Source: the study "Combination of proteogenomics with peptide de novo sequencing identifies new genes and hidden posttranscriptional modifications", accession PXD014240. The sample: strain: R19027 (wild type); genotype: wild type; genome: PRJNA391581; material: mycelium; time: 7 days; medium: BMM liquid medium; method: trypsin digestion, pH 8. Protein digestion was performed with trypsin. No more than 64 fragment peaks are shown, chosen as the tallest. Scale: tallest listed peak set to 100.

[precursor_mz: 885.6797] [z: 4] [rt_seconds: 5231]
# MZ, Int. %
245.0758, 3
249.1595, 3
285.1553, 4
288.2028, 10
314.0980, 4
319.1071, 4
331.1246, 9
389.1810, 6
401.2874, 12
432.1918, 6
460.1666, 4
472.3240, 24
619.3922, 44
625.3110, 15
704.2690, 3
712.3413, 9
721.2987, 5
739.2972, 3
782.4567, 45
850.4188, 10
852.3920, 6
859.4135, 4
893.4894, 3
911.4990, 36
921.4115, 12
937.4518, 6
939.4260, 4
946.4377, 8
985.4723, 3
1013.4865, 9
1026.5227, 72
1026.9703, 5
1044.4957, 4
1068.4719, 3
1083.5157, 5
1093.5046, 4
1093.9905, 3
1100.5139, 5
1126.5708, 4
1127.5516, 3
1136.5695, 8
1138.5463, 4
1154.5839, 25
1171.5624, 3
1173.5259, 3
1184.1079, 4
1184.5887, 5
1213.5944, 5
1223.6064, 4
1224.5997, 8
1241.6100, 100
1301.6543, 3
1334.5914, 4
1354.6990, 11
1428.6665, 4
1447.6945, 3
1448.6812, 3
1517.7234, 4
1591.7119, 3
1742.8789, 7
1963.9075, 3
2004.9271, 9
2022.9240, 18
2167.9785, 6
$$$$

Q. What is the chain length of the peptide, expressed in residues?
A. The peptide has 30 residues.

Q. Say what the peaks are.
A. 1241.61: y10, 1026.52: y8, 782.46: y6, 619.39: y5, 911.50: y7, 1154.58: y9, 472.32: y4, 2022.92: b18, 625.31: int(PVQHY), 401.29: y3, 921.41: b9-H2O, 1354.70: y11, 288.20: y2, 2004.93: b18-H2O, 1013.49: y16-NH3++, 331.12: int(SQD), 1224.60: y10-NH3, 1136.57: y9-H2O, 1742.88: y14, 432.19: b4, 2167.98: b19-H2O, 852.39: b8, 389.18: int(YPQ), 721.30: b7-H2O, 1223.61: y10-H2O, 319.11: int(NGM[Oxidation]), 285.16: b3, 939.43: b9, 1093.50: b19++, 460.17: int(SQDE), 893.49: y7-H2O, 1068.47: b10-H2O, 245.08: int(DE), 1173.53: b11

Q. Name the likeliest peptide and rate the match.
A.
1. INGM[Oxidation]YGSLSFSPVQHYPQYISQDEYFALLR, very high

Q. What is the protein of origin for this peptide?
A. Trehalose-6-phosphate phosphatase (SMACR_07606, A0A8S9A197), residues 561 to 590.

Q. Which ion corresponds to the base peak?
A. m/z 1241.6100 is due to y10, that is, the last 10 residues (SQDEYFALLR), charge 1+.

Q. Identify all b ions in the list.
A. b3, b4, b8, b9, b11, b18 and b19.